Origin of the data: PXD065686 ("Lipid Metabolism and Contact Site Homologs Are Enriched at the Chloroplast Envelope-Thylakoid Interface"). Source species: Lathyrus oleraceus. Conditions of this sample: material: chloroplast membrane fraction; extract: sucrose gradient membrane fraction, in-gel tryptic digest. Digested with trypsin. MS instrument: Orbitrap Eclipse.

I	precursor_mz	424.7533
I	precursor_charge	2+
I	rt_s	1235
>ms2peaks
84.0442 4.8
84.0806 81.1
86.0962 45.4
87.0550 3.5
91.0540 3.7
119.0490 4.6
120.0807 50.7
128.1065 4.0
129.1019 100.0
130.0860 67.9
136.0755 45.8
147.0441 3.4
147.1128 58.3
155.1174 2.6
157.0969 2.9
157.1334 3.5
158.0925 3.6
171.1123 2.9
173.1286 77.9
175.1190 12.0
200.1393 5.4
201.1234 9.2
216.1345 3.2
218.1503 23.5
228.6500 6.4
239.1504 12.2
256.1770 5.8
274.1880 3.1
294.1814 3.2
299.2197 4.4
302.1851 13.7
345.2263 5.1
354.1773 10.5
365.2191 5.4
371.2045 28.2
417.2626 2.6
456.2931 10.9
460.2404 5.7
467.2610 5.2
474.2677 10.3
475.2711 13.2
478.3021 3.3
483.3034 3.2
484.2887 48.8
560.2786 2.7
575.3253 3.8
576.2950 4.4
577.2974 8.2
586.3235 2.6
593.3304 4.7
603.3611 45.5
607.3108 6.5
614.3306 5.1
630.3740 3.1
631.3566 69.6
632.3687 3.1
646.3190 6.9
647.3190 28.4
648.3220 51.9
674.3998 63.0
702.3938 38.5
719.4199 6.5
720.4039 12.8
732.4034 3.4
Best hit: VRDLFAK
Confidence: confident, 99%
Not ruled out: -
Modifications: none | Chemical formula: C39H65N11O10 | Calculated monoisotopic mass: 847.4916 Da | Error: +0.5 ppm | Backbone bonds with an ion: 5 of 6 | From protein: ATP-dependent zinc metalloprotease FTSH 9 (KIW84_054568, A0A9D4WTE8) | Position in protein: 392-398 | Organism: Pisum sativum | Neutral mass: 847.492 Da | Residues whose order the peaks leave open: V1-R2
Peak annotations:
84.0806  immonium K-NH3
86.0962  immonium L/I
120.0807  immonium F
129.1019  y1-H2O
130.0860  y1-NH3
147.1128  y1
200.1393  y2-H2O
201.1234  y2-NH3
218.1503  y2
239.1504  b2-NH3
256.1770  b2
354.1773  b3-NH3
365.2191  y3
371.2045  b3
456.2931  a4
467.2610  b4-NH3
478.3021  y4
484.2887  b4
575.3253  y5-H2O
593.3304  y5
603.3611  a5
614.3306  b5-NH3
631.3566  b5
674.3998  a6
702.3938  b6
732.4034  y6-NH3